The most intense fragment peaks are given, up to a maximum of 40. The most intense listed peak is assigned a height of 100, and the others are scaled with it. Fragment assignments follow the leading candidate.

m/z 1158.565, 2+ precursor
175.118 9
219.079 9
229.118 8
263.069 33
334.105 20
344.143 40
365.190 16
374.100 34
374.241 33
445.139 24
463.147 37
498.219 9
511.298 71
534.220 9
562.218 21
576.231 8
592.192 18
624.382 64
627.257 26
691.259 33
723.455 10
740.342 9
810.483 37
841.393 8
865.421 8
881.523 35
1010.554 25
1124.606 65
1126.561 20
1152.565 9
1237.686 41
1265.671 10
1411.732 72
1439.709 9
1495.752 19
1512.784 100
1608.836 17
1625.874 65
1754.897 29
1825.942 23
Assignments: [(1512.78, "y13+"), (1411.73, "y12+"), (511.30, "y4+"), (1625.87, "y14+"), (1124.61, "y10+"), (624.38, "y5+"), (1237.69, "y11+"), (344.14, "b3+"), (463.15, "int EDM[Oxidation]A"), (810.48, "y7+"), (881.52, "y8+"), (691.26, "b6+"), (374.24, "y3+"), (263.07, "int DM[Oxidation]"), (1754.90, "y15+"), (627.26, "b6-CH4SO+"), (1010.55, "y9+"), (1825.94, "y16+"), (562.22, "b5+"), (1126.56, "parent-CH4SO++"), (334.11, "int DM[Oxidation]A"), (1495.75, "y13-NH3+"), (1608.84, "y14-NH3+"), (365.19, "int LHN"), (723.46, "y6+"), (534.22, "a5+"), (219.08, "int M[Oxidation]A"), (740.34, "b7-CH4SO+"), (498.22, "b5-CH4SO+"), (229.12, "b2+"), (841.39, "b8-CH4SO+")]
Best candidate: VEDM[Oxidation]AELTC[Propionamide]LNEASVLHNLK, 90%
Modifications: oxidation on M4 and propionamide on C9; Formula: C97H162N26O35S2; Theoretical neutral mass: 2315.1137 Da; Share of listed intensity explained: 89%; Bond coverage: 16 of 19; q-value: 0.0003

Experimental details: The sample was sourced from Mus musculus. Sample conditions: strain: Pkd1 flox/flox; Pax8rtTA; TetOCre; material: primary kidney cell culture; extract: anti-Anks3 immunoprecipitate, 75 kDa gel band. Digest: trypsin. Analysis was carried out on Q Exactive Plus.